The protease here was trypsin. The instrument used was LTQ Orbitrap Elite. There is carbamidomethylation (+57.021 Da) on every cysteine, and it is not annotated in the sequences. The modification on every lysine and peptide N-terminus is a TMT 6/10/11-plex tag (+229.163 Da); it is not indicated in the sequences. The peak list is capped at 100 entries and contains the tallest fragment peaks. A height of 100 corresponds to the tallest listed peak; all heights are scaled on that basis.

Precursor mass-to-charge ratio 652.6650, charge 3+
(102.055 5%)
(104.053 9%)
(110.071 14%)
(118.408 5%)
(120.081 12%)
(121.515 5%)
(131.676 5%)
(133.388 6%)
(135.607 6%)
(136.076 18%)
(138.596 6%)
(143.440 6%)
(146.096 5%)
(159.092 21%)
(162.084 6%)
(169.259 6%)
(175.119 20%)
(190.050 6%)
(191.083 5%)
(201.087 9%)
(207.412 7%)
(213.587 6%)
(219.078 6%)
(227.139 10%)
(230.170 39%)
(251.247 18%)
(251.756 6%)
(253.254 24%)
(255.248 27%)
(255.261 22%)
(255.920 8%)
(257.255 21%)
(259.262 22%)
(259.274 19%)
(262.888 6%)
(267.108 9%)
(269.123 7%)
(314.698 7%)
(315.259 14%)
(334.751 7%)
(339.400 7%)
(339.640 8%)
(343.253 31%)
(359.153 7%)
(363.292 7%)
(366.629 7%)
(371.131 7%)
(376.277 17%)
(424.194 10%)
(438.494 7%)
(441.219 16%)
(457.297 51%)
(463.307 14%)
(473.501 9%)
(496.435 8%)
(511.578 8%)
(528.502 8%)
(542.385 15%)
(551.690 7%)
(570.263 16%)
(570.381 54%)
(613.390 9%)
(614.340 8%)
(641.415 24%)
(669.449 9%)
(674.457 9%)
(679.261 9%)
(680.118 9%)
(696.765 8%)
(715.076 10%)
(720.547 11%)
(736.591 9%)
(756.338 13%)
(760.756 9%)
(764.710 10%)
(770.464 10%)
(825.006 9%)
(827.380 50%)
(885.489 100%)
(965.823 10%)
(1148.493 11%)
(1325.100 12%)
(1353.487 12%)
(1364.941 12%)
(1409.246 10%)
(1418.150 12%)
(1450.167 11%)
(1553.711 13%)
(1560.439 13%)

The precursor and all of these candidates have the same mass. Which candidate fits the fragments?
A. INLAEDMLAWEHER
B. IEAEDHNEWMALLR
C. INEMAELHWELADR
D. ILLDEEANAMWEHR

A
Tally of matched b and y ions: 11 for A, 2 for B, 3 for C and 3 for D.

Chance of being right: 0.99
Marked peaks: 175.119 -> y1; 441.219 -> y3; 570.263 -> y4; 756.338 -> y5; 827.380 -> y6; 343.253 -> b1; 457.297 -> b2; 570.381 -> b3; 641.415 -> b4; 770.464 -> b5; 885.489 -> b6; 424.194 -> y3-NH3; 315.259 -> a1; 542.385 -> a3; 102.055 -> imm(E); 104.053 -> imm(M); 110.071 -> imm(H); 159.092 -> imm(W); 230.170 -> whole tag